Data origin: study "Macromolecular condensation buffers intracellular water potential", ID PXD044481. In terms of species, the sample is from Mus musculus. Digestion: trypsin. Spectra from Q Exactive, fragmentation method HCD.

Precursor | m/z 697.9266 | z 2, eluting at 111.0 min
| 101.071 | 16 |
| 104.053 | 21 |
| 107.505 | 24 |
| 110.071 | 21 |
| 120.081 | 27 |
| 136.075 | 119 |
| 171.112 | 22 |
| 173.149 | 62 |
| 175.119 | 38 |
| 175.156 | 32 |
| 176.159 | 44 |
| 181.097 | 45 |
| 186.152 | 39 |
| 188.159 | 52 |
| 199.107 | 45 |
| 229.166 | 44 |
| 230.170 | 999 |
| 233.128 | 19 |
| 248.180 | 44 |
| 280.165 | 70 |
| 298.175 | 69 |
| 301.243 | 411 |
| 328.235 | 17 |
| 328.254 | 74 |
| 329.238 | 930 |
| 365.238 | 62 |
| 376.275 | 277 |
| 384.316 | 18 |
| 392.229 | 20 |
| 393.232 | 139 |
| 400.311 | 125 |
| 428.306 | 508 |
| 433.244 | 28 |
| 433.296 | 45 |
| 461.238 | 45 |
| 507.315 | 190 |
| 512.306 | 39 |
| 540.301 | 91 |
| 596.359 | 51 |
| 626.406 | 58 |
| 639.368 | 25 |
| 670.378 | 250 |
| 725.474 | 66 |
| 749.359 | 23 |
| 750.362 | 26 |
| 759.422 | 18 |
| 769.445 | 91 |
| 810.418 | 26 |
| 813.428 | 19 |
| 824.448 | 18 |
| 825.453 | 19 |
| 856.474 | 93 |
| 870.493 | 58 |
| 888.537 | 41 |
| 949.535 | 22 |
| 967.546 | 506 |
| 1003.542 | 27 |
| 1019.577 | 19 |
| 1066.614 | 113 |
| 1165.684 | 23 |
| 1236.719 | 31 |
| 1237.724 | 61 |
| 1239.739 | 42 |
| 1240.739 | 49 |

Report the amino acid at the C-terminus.
K (lysine).

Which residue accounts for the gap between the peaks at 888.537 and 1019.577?
The residue matching the gap of 131.040 is methionine (M), residue mass 131.040.

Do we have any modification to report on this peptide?
Yes. To report: a TMT 6/10/11-plex tag on the N-terminus and a TMT 6/10/11-plex tag on K8.

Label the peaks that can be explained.
104.053 immonium M
136.075 immonium Y
171.112 internal PT-CO
181.097 internal PT-H2O
199.107 internal PT
230.170 cleaved tag
280.165 internal VPT-H2O
298.175 internal VPT
301.243 a1
329.238 b1
376.275 y1
400.311 a2
428.306 b2
461.238 internal PTVY
507.315 y2
626.406 b4
670.378 y3
725.474 b5
769.445 y4
870.493 y5
888.537 b6
949.535 y6-H2O
967.546 y6
1019.577 b7
1066.614 y7

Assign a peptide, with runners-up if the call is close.
(tmt)-VVPTVYMK(tmt) - very high, 99%
Probably mixed in: (tmt)-YFPYYGK(tmt)/2 at m/z 698.39, with y2 433.296, b2 540.301, y3 596.359, y4 759.422, y5 856.474, y6 1003.542